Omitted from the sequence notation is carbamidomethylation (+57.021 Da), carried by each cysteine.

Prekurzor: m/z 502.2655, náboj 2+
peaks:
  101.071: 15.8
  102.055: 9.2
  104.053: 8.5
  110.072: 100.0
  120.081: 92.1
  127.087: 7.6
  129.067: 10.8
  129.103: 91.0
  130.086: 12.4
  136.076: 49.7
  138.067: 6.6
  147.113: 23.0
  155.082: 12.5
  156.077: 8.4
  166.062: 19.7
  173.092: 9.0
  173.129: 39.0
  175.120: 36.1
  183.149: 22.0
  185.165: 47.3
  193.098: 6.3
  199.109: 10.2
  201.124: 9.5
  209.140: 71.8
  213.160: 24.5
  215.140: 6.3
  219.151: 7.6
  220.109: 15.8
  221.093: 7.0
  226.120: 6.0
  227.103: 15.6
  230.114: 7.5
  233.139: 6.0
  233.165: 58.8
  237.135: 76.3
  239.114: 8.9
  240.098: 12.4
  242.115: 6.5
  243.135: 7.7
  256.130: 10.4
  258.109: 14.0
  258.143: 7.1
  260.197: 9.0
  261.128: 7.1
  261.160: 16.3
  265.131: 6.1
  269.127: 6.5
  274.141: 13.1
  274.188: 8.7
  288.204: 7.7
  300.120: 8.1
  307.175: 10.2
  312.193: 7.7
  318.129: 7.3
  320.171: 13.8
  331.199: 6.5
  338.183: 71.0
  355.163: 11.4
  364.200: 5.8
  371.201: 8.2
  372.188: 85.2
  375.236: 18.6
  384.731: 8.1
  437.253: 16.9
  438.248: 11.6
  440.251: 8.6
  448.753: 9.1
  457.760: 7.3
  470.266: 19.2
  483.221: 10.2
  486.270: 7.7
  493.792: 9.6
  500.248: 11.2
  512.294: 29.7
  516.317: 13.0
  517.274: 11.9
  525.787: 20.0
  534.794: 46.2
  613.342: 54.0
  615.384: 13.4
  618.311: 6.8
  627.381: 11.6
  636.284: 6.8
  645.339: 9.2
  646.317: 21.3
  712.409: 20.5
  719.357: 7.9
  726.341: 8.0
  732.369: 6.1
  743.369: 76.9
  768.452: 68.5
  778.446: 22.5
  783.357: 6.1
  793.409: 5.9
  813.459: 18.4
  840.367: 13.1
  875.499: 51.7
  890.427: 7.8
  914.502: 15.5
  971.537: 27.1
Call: LFPEQQNK
Reliability: very high
Formula: C45H70N12O14 | Calculated mass: 1002.5134 Da | Explained intensity: 27% | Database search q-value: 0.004 | Measured neutral mass: 1002.516 Da | Peptide ends: one end was not made by the enzyme | Order not fixed by the main ion series: L1-F2
Ion assignments:
Imm-Q 101.07
Imm-E 102.06
Imm-F 120.08
y1-H2O 129.10
y1-NH3 130.09
y1 147.11
a2 233.17
b2 261.16
internal-PEQ 355.16
y3-H2O 371.20
y6^2 372.19
internal-PEQQ 483.22
y4-NH3 500.25
y4 517.27
y5 646.32
b6-NH3 726.34
b6 743.37

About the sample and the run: Cleavage enzyme: trypsin. The technique used to fragment the peptides was HCD.